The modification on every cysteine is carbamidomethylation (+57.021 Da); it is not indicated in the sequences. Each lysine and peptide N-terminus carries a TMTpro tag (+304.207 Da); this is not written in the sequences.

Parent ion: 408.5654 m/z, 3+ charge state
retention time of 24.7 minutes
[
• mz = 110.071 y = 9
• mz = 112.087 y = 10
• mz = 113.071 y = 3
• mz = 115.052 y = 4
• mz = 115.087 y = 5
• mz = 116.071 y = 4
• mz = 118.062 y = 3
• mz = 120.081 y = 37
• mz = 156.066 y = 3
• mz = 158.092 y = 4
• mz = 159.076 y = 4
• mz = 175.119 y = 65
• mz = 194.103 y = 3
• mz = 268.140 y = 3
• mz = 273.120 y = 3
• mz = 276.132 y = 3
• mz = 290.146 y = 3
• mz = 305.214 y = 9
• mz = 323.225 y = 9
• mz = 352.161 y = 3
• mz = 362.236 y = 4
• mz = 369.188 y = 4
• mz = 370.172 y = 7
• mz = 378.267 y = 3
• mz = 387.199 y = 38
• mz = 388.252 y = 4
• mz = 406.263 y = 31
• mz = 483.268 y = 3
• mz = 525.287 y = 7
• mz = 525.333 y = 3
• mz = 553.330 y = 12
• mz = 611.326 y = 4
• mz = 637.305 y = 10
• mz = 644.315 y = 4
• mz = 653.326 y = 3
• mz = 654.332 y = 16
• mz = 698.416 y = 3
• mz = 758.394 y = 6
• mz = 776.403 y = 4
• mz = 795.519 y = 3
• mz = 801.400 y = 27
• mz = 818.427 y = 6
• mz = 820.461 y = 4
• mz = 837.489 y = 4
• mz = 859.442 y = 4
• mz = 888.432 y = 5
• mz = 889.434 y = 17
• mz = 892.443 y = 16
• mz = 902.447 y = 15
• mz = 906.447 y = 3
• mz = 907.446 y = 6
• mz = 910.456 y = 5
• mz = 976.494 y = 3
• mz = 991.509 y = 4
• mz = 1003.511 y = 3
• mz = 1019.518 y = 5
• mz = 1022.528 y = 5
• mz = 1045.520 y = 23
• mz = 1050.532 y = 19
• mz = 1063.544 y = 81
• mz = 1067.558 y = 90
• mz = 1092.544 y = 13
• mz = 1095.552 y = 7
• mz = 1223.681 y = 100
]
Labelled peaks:
175.119 y1
290.146 y2
387.199 y3
194.103 y3^2
818.427 y6
406.263 b1
553.330 b2
837.489 b4
525.287 b6^2
158.092 y1-17
273.120 y2-17
369.188 y3-18
370.172 y3-17
654.332 y5-17
801.400 y6-17
820.461 b4-17
378.267 a1
525.333 a2
1223.681 p
112.087 imm. R-17
120.081 imm. F
305.214 whole tag
Best match: TFQRPDR
Probability correct: 0.99
Could also be: none
Molecular formula: C47[13C]7H87N15[15N]2O15; Precursor error: +0.0 ppm; Intensity explained: 48%; Bond coverage: 5 of 6; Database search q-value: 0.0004; Protein match: Intercellular adhesion molecule 5 (Icam5, D4A435); Residues: 116-122; Protein's organism: Rattus norvegicus; Measured neutral mass: 1222.674 Da

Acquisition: organism=Rattus norvegicus. The peptides come from proteins digested with trypsin. MS/MS acquired on Q Exactive HF.